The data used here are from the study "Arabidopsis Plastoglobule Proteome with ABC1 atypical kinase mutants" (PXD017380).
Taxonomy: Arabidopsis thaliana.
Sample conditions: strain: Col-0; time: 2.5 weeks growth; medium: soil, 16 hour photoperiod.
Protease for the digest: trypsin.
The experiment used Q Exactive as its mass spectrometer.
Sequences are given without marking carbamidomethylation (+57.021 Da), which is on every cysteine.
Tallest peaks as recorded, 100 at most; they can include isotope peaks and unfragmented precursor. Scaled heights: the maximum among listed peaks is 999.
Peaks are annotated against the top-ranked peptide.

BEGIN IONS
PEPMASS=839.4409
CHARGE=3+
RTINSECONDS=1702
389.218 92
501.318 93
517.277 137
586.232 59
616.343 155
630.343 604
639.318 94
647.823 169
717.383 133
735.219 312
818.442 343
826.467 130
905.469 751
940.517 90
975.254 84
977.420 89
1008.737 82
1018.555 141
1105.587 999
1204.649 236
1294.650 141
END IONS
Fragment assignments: {"1105.587": "y10", "905.469": "y8", "630.343": "b6", "818.442": "y7", "1204.649": "y11", "647.823": "b13-H2O^2", "616.343": "y5", "1018.555": "y9", "1294.650": "b13-H2O", "517.277": "y4", "717.383": "y6", "826.467": "b8", "389.218": "y3", "940.517": "b9"}
Proposed sequence: KATSLEPVNNNGSVSLSTTVQNQK
Estimated confidence: 99%
Mods: none
Molecular formula: C104H178N32O40
Error: +5.2 ppm
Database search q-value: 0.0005
Neutral mass: 2515.301 Da